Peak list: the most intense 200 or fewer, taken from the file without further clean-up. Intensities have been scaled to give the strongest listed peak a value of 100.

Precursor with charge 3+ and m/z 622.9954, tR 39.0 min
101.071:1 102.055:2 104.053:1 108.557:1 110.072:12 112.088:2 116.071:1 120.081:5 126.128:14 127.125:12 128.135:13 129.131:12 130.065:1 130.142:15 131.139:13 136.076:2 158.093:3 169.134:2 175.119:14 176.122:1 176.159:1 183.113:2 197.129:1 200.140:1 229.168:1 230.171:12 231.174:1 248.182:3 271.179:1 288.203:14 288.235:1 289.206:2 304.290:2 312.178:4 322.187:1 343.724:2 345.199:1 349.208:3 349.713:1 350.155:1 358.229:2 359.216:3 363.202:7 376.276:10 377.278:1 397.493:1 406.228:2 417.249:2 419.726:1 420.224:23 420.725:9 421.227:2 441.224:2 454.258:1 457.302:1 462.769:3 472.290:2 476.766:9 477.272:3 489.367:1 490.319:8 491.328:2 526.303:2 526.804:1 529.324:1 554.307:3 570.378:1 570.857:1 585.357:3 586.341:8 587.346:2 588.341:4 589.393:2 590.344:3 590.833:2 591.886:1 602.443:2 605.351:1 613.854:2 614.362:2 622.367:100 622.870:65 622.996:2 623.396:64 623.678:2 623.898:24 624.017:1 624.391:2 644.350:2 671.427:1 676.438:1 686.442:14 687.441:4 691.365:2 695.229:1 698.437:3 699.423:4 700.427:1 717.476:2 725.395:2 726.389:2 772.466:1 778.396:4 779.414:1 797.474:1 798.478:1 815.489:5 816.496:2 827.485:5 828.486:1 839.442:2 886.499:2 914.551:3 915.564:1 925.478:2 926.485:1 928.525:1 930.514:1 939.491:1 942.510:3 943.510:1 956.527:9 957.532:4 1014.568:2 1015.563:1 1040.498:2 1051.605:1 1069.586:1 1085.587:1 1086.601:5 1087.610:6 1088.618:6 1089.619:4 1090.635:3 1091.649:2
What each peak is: 175.119 -> y1 +R | 312.178 -> y2 +H | 441.224 -> y3 +E | 554.307 -> y4 +L | 691.365 -> y5 +H | 778.396 -> y6 +S | 925.478 -> y7 +F | 1040.498 -> y8 +D | 359.216 -> b1 +[+229.1629]-E | 586.341 -> b3 +LN | 699.423 -> b4 +L | 827.485 -> b5 +Q | 942.510 -> b6 +D | 158.093 -> y1-NH3 | 671.427 -> a4 | 622.996 -> precursor^3+ | 101.071 -> immonium Q | 102.055 -> immonium E | 110.072 -> immonium H | 112.088 -> immonium R-NH3 | 120.081 -> immonium F | 230.171 -> cleaved tag | 126.128 -> tag reporter | 127.125 -> tag reporter | 128.135 -> tag reporter | 129.131 -> tag reporter | 130.142 -> tag reporter | 131.139 -> tag reporter | 176.122 -> y1 13C | 231.174 -> cleaved tag 13C | 587.346 -> b3 13C | 700.427 -> b4 13C | 828.486 -> b5 13C | 926.485 -> y7 13C | 943.510 -> b6 13C
Likeliest peptide: [+229.1629]-ELNLQDFSHLEHR
How sure: very strong
Mods: a TMT 6/10/11-plex tag on the N-terminus | Elemental formula: C79[13C]4H128N23[15N]O25 | Error: +3.0 ppm | Share of listed intensity explained: 26% | Cleavages seen: 11 of 12 | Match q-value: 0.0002 | Protein: Capping protein regulator and myosin 1 linker 1 (Carmil1, A0A8I6A2B1) | Protein positions: 193-205 | Taxon: Rattus norvegicus | Measured neutral mass: 1865.964 Da

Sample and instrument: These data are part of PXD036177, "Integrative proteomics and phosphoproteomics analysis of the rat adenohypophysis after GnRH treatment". Source species: Rattus norvegicus. Proteins were cut into peptides with trypsin. Spectra were acquired by HCD fragmentation; the instrument was Q Exactive HF.